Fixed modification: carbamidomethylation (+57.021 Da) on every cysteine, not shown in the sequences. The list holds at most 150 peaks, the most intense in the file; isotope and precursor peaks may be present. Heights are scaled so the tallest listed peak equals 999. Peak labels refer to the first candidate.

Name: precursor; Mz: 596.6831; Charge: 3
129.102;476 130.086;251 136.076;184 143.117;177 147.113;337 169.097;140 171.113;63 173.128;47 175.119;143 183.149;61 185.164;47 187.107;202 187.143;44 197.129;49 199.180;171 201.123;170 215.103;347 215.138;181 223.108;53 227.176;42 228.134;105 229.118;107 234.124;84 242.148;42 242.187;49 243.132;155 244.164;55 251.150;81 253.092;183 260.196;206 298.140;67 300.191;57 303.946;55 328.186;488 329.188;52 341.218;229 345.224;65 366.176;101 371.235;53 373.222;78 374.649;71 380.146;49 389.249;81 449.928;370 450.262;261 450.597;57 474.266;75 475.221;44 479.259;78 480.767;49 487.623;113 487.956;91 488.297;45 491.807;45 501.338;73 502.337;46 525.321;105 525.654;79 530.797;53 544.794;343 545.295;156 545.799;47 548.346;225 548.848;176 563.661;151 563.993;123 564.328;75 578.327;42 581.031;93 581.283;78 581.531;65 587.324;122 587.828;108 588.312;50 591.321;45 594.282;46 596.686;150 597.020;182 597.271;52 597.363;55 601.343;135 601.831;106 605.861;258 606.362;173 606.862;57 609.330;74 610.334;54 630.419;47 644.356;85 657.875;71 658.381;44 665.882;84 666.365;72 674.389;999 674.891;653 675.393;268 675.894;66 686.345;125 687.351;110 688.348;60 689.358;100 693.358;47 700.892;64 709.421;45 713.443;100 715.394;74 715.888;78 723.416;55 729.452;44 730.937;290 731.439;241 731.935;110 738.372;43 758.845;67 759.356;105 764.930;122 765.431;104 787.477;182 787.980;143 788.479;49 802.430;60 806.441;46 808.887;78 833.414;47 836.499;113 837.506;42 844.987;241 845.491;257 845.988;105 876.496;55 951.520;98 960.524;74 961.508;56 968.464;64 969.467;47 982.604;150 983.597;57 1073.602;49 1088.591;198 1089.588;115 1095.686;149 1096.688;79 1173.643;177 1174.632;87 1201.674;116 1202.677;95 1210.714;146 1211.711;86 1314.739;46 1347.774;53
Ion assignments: y1 147.113; y2 260.196; y4 501.338; y6 729.452; y8 982.604; y8²⁺ 491.807; y9 1095.686; y9²⁺ 548.346; y10 1210.714; y10²⁺ 605.861; y11 1347.774; y11²⁺ 674.389; y12²⁺ 730.937; y12³⁺ 487.623; y13²⁺ 787.477; y13³⁺ 525.321; y14²⁺ 844.987; y14³⁺ 563.661; b2 215.103; b3 328.186; b5 578.327; b6 693.358; b7 806.441; b11²⁺ 644.356; b12²⁺ 700.892; b13²⁺ 764.930; y1-H2O 129.102; y1-NH3 130.086; y2-H2O 242.187; y11-NH3²⁺ 665.882; a2 187.107; a3 300.191; precursor³⁺ 596.686; internal IHD 366.176; internal DLIH 479.259; internal PRVELQ 723.416; b3+i 329.188; y12³⁺+i 487.956; y4+i 502.337; y13³⁺+i 525.654; y9²⁺+i 548.848; y14³⁺+i 563.993; y14³⁺+2i 564.328; precursor³⁺+i 597.020; y10²⁺+i 606.362; y10²⁺+2i 606.862; y11²⁺+i 674.891; y11²⁺+2i 675.393; y11²⁺+3i 675.894; y12²⁺+i 731.439; y12²⁺+2i 731.935; b13²⁺+i 765.431; y13²⁺+i 787.980; y13²⁺+2i 788.479; y14²⁺+i 845.491; y14²⁺+2i 845.988; y9+i 1096.688; y10+i 1211.711
Top hit: VDLIHDLPRVELQIK
ID confidence: 99%
Modifications: none | Elemental formula: C81H138N22O23 | Calculated monoisotopic mass: 1787.0305 Da | Precursor error: -1.7 ppm | Matched intensity: 53% | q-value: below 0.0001 | Source protein: Titin (Ttn, A2ASS6) | Protein positions: 19744-19758 | Neutral mass: 1787.027 Da

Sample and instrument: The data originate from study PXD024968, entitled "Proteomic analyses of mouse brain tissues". Source organism: Mus musculus. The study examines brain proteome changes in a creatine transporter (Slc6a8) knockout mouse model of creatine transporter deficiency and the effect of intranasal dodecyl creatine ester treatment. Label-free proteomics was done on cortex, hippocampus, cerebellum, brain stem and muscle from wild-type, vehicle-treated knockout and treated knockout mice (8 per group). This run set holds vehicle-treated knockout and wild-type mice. Digestion of the proteins employed trypsin. Which instrument and fragmentation? Q Exactive HF and HCD.